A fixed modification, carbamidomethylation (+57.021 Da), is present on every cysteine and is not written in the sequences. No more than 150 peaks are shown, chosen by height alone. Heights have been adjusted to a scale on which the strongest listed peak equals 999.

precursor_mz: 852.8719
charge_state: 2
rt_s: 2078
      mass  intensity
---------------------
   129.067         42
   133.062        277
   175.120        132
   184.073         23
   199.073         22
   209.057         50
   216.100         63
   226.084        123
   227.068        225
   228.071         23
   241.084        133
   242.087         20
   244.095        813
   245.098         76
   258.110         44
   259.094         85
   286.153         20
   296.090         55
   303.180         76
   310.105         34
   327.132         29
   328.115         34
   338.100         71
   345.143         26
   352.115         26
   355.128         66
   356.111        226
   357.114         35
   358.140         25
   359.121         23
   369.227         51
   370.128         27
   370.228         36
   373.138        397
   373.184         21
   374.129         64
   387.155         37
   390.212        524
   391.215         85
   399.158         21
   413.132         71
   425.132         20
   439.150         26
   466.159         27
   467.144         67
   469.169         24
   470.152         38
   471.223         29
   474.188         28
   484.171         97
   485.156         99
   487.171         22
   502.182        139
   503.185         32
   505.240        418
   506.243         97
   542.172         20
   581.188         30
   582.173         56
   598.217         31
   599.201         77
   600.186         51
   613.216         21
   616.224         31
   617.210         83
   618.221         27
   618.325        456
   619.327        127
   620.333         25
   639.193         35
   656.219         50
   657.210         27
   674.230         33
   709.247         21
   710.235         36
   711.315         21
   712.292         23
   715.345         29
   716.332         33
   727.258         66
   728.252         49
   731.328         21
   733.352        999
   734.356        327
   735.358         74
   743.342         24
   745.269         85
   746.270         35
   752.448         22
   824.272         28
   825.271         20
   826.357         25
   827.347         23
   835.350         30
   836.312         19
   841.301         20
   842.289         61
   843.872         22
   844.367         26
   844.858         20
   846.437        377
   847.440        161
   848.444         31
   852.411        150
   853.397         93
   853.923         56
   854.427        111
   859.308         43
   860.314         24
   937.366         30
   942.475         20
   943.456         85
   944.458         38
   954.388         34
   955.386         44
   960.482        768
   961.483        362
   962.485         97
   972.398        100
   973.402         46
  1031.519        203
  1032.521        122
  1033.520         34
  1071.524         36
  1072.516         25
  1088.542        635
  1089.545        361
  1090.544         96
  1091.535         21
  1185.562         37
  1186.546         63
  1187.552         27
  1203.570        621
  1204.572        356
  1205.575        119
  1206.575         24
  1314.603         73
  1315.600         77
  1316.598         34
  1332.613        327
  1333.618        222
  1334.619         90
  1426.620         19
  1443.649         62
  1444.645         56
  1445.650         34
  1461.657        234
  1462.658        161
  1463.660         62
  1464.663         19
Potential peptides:
1) DQEEDGANIDLDSQR	0.98
Formula: C66H105N21O32; Mass error: +3.4 ppm; Protein: 26S proteasome regulatory subunit 6A (PSMC3, P17980); Species: Homo sapiens; Measured neutral mass: 1703.729 Da; Order not fixed by the main ion series: D1-Q2
Labelled peaks:
129.067	internal-GA
175.120	y1
216.100	a2
226.084	b2-H2O
227.068	b2-NH3
228.071	b2-NH3 isotope
241.084	internal-EE-H2O
242.087	internal-EE-H2O isotope
244.095	b2
245.098	b2 isotope
258.110	internal-QE
259.094	internal-EE
286.153	y2-NH3
303.180	y2
345.143	a3
355.128	b3-H2O
356.111	b3-NH3
357.114	b3-NH3 isotope
358.140	internal-DGAN
373.138	b3
373.184	y3-NH3
387.155	internal-QEE
390.212	y3
391.215	y3 isotope
474.188	a4
484.171	b4-H2O
485.156	b4-NH3
502.182	b4
503.185	b4 isotope
505.240	y4
506.243	y4 isotope
599.201	b5-H2O
600.186	b5-NH3
617.210	b5
618.325	y5
619.327	y5 isotope
620.333	y5 2nd isotope
656.219	b6-H2O
657.210	b6-NH3
674.230	b6
715.345	y6-H2O
716.332	y6-NH3
727.258	b7-H2O
731.328	y13++
733.352	y6
734.356	y6 isotope
735.358	y6 2nd isotope
745.269	b7
746.270	b7 isotope
841.301	b8-H2O
842.289	b8-NH3
843.872	p-H2O++
844.367	p-NH3++
846.437	y7
847.440	y7 isotope
848.444	y7 2nd isotope
859.308	b8
860.314	b8 isotope
942.475	y8-H2O
943.456	y8-NH3
944.458	y8-NH3 isotope
954.388	b9-H2O
960.482	y8
961.483	y8 isotope
962.485	y8 2nd isotope
972.398	b9
973.402	b9 isotope
1031.519	y9
1032.521	y9 isotope
1033.520	y9 2nd isotope
1071.524	y10-NH3
1088.542	y10
1089.545	y10 isotope
1090.544	y10 2nd isotope
1185.562	y11-H2O
1186.546	y11-NH3
1187.552	y11-NH3 isotope
1203.570	y11
1204.572	y11 isotope
1205.575	y11 2nd isotope
1206.575	y11 3rd isotope
1314.603	y12-H2O
1315.600	y12-H2O isotope
1316.598	y12-H2O 2nd isotope
1332.613	y12
1333.618	y12 isotope
1334.619	y12 2nd isotope
1443.649	y13-H2O
1444.645	y13-H2O isotope
1445.650	y13-H2O 2nd isotope
1461.657	y13
1462.658	y13 isotope
1463.660	y13 2nd isotope
1464.663	y13 3rd isotope

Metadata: The origin of the sample is Homo sapiens. The spectra were recorded with HCD fragmentation.